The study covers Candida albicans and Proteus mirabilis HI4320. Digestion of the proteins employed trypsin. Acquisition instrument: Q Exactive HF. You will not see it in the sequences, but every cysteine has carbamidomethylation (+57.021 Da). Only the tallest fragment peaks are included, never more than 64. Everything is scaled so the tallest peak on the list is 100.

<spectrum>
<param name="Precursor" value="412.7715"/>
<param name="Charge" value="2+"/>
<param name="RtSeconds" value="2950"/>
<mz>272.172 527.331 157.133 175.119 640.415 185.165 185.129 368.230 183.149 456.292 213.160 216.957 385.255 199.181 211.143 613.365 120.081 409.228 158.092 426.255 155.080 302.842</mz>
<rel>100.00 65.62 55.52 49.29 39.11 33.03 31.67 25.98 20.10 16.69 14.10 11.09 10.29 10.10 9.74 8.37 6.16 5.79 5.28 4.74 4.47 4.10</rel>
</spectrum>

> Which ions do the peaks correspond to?
175.119 y1 | 385.255 y3 | 456.292 y4 | 527.331 y5 | 640.415 y6 | 185.129 b2 | 158.092 y1-NH3 | 368.230 y3-NH3 | 157.133 a2 | 183.149 PI-CO internal | 211.143 PI internal

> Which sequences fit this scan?
ALIAAPIR
Certainty: 99%

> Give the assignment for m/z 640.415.
Peak at m/z 640.415, assigned y6: the last 6 residues (IAAPIR), charge 1+.

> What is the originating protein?
UDP-N-acetylglucosamine--N-acetylmuramyl-(pentapeptide) pyrophosphoryl-undecaprenol N-acetylglucosamine transferase (murG, B4F111, Proteus mirabilis), residues 72 to 79.

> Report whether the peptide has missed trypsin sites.
None were missed.